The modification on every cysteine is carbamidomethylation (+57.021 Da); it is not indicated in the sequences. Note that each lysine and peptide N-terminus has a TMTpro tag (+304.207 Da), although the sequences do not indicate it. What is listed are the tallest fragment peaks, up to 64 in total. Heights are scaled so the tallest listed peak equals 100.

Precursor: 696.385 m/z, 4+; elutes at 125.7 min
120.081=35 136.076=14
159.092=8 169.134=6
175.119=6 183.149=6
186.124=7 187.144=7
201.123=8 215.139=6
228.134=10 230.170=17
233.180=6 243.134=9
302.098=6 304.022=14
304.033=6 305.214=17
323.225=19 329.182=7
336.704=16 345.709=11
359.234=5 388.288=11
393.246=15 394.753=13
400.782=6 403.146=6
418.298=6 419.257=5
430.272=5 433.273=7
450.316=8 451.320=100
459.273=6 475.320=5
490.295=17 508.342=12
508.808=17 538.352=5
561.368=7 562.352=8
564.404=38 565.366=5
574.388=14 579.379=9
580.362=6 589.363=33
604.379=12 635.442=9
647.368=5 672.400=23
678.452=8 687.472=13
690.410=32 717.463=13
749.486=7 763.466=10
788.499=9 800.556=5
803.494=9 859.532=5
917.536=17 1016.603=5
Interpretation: GAGVTLNVLEMTADDLENALK
Certainty: very high, 99%
Modified residues: only the fixed ones | Chemical formula: C108[13C]14H206N26[15N]4O40S | Theoretical neutral mass: 2781.5079 Da | Intensity explained: 44% | Bond coverage: 11 of 20 | Measured neutral mass: 2781.511 Da | Stretches of unproven order: G1-A2, L9-E17
Fragment ions:
| m/z | ion |
|---|---|
| 228.134 | AGV internal |
| 302.098 | ADD internal |
| 305.214 | tag ion |
| 329.182 | TLN internal |
| 403.146 | TADD internal |
| 433.273 | b2 |
| 451.320 | y1 |
| 490.295 | b3 |
| 561.368 | a4 |
| 564.404 | y2 |
| 589.363 | b4 |
| 635.442 | y3 |
| 672.400 | b5-H2O |
| 690.410 | b5 |
| 749.486 | y4 |
| 803.494 | b6 |
| 917.536 | b7 |
| 1016.603 | b8 |

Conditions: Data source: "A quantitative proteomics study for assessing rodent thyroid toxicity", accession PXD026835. The sample under study is from Rattus norvegicus. Male Wistar rats were fed the direct thyroid toxicant propylthiouracil or the indirect toxicant phenytoin at two doses for 2 or 4 weeks, or 4 weeks plus 2 weeks recovery, with vehicle-diet controls, to study thyroid toxicity by multi-omics. Liver and thyroid proteomes were measured in TMTpro 16-plex mixes, each combining treatment groups, controls and a pooled reference. The runs here are the two fractions of one liver TMT mix. Sample conditions: strain: Wistar (RjHan:WI), male; material: liver; fraction: 1. Proteolysis was carried out with trypsin. MS/MS on Q Exactive HF, fragmentation by HCD.